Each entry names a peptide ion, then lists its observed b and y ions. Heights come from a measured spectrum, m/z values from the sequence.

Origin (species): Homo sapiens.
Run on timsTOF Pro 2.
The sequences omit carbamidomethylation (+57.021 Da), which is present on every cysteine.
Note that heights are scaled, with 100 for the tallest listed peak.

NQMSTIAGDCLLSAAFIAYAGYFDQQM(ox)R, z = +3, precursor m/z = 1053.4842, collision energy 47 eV
243.109 = 24% b2 | 322.154 = 56% y2
374.149 = 58% b3 | 450.213 = 24% y3
461.181 = 12% b4 | 502.219 = 28% y7^2
562.229 = 74% b5 | 578.271 = 63% y4
647.780 = 22% y10^2 | 675.313 = 55% b6
683.298 = 55% y11^2 | 693.298 = 39% y5
746.350 = 50% b7 | 840.367 = 45% y6
918.399 = 55% b9 | 1003.430 = 100% y7
1060.452 = 46% y8 | 1078.429 = 10% b10
1131.489 = 21% y9 | 1191.513 = 43% b11
1294.552 = 11% y10 | 1304.597 = 73% b12
1365.589 = 25% y11 | 1478.673 = 10% y12
1533.704 = 55% b15

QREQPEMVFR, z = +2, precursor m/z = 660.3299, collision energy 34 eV
414.210 = 77% b3 | 542.268 = 100% b4
768.363 = 32% b6 | 778.392 = 71% y6
998.472 = 32% b8 | 1035.493 = 68% y8

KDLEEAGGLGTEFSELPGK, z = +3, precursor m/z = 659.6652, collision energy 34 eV
204.134 = 11% y2 | 301.187 = 88% y3
357.213 = 22% b3 | 414.271 = 54% y4
485.746 = 28% b10^2 | 486.256 = 75% b4
536.269 = 13% b11^2 | 543.314 = 83% y5
615.298 = 55% b5 | 630.346 = 82% y6
686.336 = 71% b6 | 743.357 = 25% b7
777.414 = 100% y7 | 800.378 = 48% b8
906.457 = 24% y8 | 913.463 = 36% b9
970.484 = 46% b10 | 1007.504 = 39% y9
1064.526 = 51% y10 | 1071.532 = 11% b11
1200.574 = 11% b12 | 1347.643 = 14% b13
1434.675 = 39% b14

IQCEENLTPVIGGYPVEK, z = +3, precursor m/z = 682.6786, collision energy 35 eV
276.155 = 60% y2 | 402.181 = 57% b3
431.737 = 92% y8^2 | 472.277 = 47% y4
529.798 = 100% y10^2 | 531.223 = 69% b4
635.340 = 45% y5 | 660.266 = 61% b5
692.361 = 15% y6 | 749.383 = 65% y7
774.309 = 67% b6 | 862.467 = 29% y8
887.393 = 72% b7 | 961.535 = 48% y9
1058.588 = 88% y10 | 1159.636 = 36% y11

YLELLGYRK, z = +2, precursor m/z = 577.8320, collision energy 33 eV
277.155 = 29% b2 | 406.197 = 16% b3
466.277 = 26% y3 | 519.281 = 28% b4
523.299 = 100% y4 | 636.383 = 28% y5
749.467 = 26% y6 | 878.509 = 31% y7
991.594 = 7% y8

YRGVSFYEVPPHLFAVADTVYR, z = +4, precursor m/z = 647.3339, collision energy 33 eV
338.182 = 33% y2 | 437.251 = 20% y3
476.262 = 24% b4 | 521.272 = 22% y9^2
538.298 = 100% y4 | 563.294 = 23% b5
646.343 = 11% y11^2 | 653.325 = 21% y5
694.870 = 31% y12^2 | 710.362 = 19% b6
716.854 = 12% b12^2 | 724.362 = 28% y6
743.396 = 26% y13^2 | 773.396 = 19% b13^2
792.930 = 30% y14^2 | 823.431 = 20% y7
846.930 = 12% b14^2 | 873.425 = 56% b7
882.449 = 32% b15^2 | 894.468 = 12% y8
1002.468 = 25% b8 | 1025.015 = 14% b18^2
1041.536 = 5% y9 | 1075.539 = 24% b19^2
1101.536 = 5% b9 | 1154.620 = 16% y10
1291.679 = 19% y11 | 1295.642 = 11% b11
1388.732 = 5% y12 | 1545.785 = 12% b13

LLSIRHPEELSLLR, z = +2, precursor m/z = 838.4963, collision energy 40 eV
227.175 = 88% b2 | 288.203 = 21% y2
601.403 = 100% y5 | 730.446 = 50% y6
956.541 = 18% y8 | 1075.589 = 43% b9
1093.600 = 62% y9

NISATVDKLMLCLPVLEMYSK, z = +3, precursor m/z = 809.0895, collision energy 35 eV
483.752 = 24% y8^2 | 487.251 = 23% b5
528.249 = 100% y4 | 593.829 = 44% b11^2
620.309 = 67% y10^2 | 657.291 = 22% y5
829.441 = 11% b8 | 942.525 = 29% b9
966.496 = 55% y8 | 970.009 = 53% y16^2
1020.533 = 68% y17^2 | 1073.566 = 25% b10
1079.581 = 25% y9 | 1099.567 = 53% y19^2
1186.650 = 75% b11 | 1239.611 = 11% y10
1346.681 = 10% b12 | 1352.695 = 10% y11
1459.765 = 30% b13 | 1483.736 = 27% y12

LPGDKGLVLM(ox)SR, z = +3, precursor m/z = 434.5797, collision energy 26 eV
261.639 = 100% y4^2 | 262.151 = 36% y2
409.186 = 72% y3 | 522.270 = 57% y4
546.298 = 55% y10^2 | 568.309 = 89% b6
594.824 = 28% y11^2 | 621.339 = 93% y5
681.393 = 32% b7 | 734.423 = 39% y6
780.461 = 36% b8 | 791.444 = 97% y7
1034.566 = 16% y9

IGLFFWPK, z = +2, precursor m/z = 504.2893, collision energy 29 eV
244.166 = 100% y2 | 430.245 = 43% y3
577.313 = 31% y4 | 724.382 = 53% y5
764.413 = 36% b6 | 837.466 = 29% y6
894.487 = 53% y7